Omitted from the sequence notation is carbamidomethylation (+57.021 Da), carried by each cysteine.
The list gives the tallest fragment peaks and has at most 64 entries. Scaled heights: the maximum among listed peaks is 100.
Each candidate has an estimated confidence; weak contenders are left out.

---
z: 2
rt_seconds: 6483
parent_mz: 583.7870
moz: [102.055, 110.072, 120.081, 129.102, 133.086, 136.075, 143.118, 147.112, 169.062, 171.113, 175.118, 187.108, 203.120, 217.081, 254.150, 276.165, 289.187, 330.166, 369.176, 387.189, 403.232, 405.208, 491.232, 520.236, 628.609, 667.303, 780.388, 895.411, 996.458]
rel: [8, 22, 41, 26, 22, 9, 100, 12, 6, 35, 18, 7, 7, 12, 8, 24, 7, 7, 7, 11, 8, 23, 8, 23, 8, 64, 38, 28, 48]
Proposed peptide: GITDIFDETR [very strong]
Modified residues: none
Elemental formula: C50H79N13O19
Calculated monoisotopic mass: 1165.5615 Da
Precursor mass error: -1.8 ppm
Matched intensity: 78%
Backbone bonds with an ion: 8 of 9
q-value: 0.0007
Measured neutral mass: 1165.559 Da
Peptide ends: one end was not made by the enzyme
Stretches of unproven order: G1-I2
Matched peaks:
E immonium: 102.055
F immonium: 120.081
a2: 143.118
b2: 171.113
y1: 175.118
int(TD): 217.081
b3-H2O: 254.150
y2: 276.165
int(ITD): 330.166
b4-H2O: 369.176
b4: 387.189
y3: 405.208
y4: 520.236
y5: 667.303
y6: 780.388
y7: 895.411
y8: 996.458

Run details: Species sampled: Homo sapiens. Sample conditions: strain: Saos-2; material: cells; genotype: adenoviral overexpression of DNp73beta; extract: co-immunoprecipitate. The proteins were cleaved with trypsin. Acquired on Q Exactive HF with HCD.